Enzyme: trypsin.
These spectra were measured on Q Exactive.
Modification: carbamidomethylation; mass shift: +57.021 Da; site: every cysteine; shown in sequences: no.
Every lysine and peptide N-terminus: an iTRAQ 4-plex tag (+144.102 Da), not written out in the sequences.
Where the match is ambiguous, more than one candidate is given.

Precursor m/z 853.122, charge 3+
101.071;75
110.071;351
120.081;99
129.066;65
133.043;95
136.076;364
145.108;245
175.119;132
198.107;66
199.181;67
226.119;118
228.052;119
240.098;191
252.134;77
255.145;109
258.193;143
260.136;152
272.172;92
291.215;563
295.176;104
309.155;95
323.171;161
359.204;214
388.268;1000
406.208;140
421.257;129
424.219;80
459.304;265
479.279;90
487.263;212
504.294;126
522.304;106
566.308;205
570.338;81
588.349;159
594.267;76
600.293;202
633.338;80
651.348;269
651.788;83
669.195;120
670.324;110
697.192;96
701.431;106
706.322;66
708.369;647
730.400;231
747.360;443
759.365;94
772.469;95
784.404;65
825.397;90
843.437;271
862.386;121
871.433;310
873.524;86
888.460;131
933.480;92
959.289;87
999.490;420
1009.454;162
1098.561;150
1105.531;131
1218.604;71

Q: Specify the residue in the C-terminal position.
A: K, that is, lysine.

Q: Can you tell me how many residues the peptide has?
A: Residue count: 21.

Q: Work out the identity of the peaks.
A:
ion	m/z
y(1)	291.215
y(2)	388.268
y(3)	459.304
y(4)	588.349
y(5)	701.431
y(6)	772.469
y(7)	873.524
y(13)^2+	730.400
b(1)	258.193
b(2)	421.257
b(3)	522.304
b(4)	651.348
b(5)	708.369
b(6)	871.433
b(7)	999.490
b(8)	1098.561
y(4)-18	570.338
b(3)-18	504.294
a(6)	843.437
internal GA	129.066
internal PGA	226.119
internal PPG	252.134
internal PPGA	323.171
internal PPGAT	424.219
imm(Q)	101.071
imm(Y)	136.076
whole tag	145.108

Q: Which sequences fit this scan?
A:
  LYTEGYQVPPGATYTAIEAPK [0.99]